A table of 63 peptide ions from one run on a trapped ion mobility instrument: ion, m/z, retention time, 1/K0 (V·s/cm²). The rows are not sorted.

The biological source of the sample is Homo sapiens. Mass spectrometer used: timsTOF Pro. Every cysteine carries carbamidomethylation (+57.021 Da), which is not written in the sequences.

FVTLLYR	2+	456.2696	56.9	0.804
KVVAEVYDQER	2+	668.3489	25.9	0.945
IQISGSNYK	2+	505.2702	27.9	0.847
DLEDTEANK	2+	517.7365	19.6	0.845
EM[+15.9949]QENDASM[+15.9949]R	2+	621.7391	19.9	0.890
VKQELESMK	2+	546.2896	18.5	0.892
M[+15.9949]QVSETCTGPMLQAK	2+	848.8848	37.8	1.076
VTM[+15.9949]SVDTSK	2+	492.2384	13.4	0.815
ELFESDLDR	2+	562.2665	48.8	0.889
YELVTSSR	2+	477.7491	29.5	0.853
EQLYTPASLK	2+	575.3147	43.5	0.909
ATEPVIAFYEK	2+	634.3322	56.6	0.940
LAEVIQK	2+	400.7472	26.3	0.764
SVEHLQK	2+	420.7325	12.9	0.796
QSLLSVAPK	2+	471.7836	42.4	0.864
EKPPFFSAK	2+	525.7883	33.4	0.873
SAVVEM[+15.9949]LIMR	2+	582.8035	58.3	0.893
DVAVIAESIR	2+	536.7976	55.6	0.886
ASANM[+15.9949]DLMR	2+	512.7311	23.3	0.853
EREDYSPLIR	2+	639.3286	35.4	0.951
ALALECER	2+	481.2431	30.6	0.850
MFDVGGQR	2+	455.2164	33.6	0.808
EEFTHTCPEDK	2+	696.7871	20.2	0.958
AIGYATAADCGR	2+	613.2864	30.3	0.936
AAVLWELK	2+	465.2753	59.7	0.821
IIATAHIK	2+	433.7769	21.0	0.841
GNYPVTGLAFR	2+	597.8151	55.9	0.907
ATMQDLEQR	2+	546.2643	29.0	0.877
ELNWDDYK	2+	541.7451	46.5	0.878
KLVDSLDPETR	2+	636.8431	36.8	0.937
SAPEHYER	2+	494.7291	0.4	0.834
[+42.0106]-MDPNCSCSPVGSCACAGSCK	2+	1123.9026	45.8	1.185
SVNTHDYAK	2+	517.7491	4.4	0.858
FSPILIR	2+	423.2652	55.2	0.799
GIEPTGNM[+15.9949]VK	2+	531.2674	23.1	0.855
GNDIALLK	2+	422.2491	41.5	0.794
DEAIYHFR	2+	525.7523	37.2	0.875
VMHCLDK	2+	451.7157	10.7	0.798
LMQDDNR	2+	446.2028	8.5	0.791
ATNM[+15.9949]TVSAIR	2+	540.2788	23.0	0.859
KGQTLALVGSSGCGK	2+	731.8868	28.8	1.008
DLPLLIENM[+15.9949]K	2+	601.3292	65.6	0.921
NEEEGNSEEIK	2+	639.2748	16.4	0.937
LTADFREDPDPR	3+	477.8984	36.1	0.797
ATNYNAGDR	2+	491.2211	3.2	0.804
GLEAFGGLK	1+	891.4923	50.0	1.223
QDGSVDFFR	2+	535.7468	49.3	0.868
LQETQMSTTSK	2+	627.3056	20.8	0.921
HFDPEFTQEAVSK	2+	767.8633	41.5	1.020
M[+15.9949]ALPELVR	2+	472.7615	46.7	0.844
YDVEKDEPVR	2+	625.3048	27.4	0.948
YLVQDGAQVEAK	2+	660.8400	35.9	0.961
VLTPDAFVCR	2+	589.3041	55.2	0.923
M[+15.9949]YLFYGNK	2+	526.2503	43.2	0.871
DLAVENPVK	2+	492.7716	41.2	0.838
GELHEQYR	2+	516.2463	12.7	0.846
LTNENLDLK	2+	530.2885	35.5	0.864
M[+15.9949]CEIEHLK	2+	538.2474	18.4	0.885
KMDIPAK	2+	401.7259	17.1	0.759
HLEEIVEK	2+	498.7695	24.7	0.883
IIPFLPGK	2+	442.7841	63.3	0.792
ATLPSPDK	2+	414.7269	24.1	0.764
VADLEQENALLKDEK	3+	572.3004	45.4	0.857